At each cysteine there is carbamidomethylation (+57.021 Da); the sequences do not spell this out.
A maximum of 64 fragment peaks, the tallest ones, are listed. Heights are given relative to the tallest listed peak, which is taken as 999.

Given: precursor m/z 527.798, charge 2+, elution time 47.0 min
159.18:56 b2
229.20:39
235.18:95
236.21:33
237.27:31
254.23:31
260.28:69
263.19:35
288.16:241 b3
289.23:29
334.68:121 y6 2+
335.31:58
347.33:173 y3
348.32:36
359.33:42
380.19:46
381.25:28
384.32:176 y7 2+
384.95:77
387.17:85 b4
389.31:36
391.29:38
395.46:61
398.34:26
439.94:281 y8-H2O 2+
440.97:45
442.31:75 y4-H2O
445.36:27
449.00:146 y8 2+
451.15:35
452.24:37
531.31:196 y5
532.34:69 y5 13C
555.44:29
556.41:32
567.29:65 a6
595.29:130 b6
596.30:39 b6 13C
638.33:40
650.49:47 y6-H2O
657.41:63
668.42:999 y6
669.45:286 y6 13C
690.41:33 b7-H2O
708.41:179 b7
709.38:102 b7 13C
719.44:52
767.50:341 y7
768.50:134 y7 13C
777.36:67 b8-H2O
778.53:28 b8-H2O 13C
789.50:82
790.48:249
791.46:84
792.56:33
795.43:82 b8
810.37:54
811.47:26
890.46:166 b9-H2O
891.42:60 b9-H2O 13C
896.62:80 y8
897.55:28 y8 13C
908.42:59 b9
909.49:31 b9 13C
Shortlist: {"TGEVHALSIK": "99%"}
Formula: C46H79N13O15
Explained intensity: 73%
Bond coverage: 8 of 9
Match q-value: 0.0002
Observed mass: 1053.581 Da
Residues whose order the peaks leave open: T1-G2

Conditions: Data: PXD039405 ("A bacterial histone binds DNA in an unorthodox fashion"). The sample: organism: Bdellovibrio bacteriovorus; material: cells; extract: sucrose gradient top fraction (soluble cytosolic proteins); method: LTQ Orbitrap Velos, CID, 120 min stepped gradient. Enzyme used for proteolysis: trypsin. Fragmentation technique: CID. Expect fragment mass errors of up to 0.5 m/z.